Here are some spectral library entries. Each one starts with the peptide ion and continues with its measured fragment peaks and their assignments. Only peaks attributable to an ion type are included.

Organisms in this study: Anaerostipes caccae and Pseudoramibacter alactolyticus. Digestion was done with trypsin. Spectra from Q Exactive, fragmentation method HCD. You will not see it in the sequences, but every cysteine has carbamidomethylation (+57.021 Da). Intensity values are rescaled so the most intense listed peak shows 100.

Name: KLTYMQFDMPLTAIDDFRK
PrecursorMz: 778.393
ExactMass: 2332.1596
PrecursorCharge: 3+
mz_values: [173.09, 183.15, 185.13, 187.14, 211.14, 215.14, 263.10, 274.65, 294.18, 312.19, 391.16, 397.21, 450.28, 483.26, 506.31, 548.28, 565.31, 588.33, 637.34, 680.34, 765.40, 793.42, 864.46, 965.51, 1027.50, 1078.59, 1141.51, 1158.53, 1175.64, 1973.91]
intensity_values: [8, 16, 19, 9, 20, 12, 10, 9, 26, 13, 11, 11, 43, 12, 11, 44, 19, 29, 19, 43, 16, 56, 54, 100, 67, 30, 20, 77, 79, 15]
assignment: ["int TA", "int PL-CO", "int AI", "int LT-CO", "int PL", "int LT", "int FD", "y4-NH3 2+", "int PLT-H2O", "int PLT", "int QFD", "y6 2+", "y3", "y8 2+", "b4", "y4-NH3", "y4", "y10 2+", "b5", "y5", "b6", "y6", "y7", "y8", "b8", "y9", "b9-NH3", "b9", "y10", "y16-NH3"]
Confidence: 0.99

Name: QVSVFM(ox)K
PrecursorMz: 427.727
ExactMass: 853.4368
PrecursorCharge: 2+
mz_values: [60.05, 72.08, 84.04, 84.08, 101.07, 104.05, 120.08, 129.10, 130.09, 147.11, 200.14, 210.12, 211.11, 228.13, 230.15, 276.14, 294.15, 297.16, 298.14, 377.22, 396.23, 418.72, 441.22, 540.29, 543.29, 563.32, 627.32]
intensity_values: [10, 100, 22, 25, 12, 8, 18, 38, 14, 26, 34, 15, 11, 8, 13, 7, 13, 8, 9, 22, 13, 27, 45, 7, 7, 23, 26]
assignment: ["imm(S)", "imm(V)", "imm(Q-NH3)", "imm(K-NH3)", "a1", "imm(M)", "imm(F)", "y1-H2O", "y1-NH3", "y1", "a2", "b2-H2O", "b2-NH3", "b2", "y2-CH4SO", "y2-H2O", "y2", "b3-H2O", "b3-NH3", "y3-CH4SO", "b4-H2O", "p-H2O 2+", "y3", "y4", "b5-H2O", "y5-CH4SO", "y5"]
Confidence: 0.99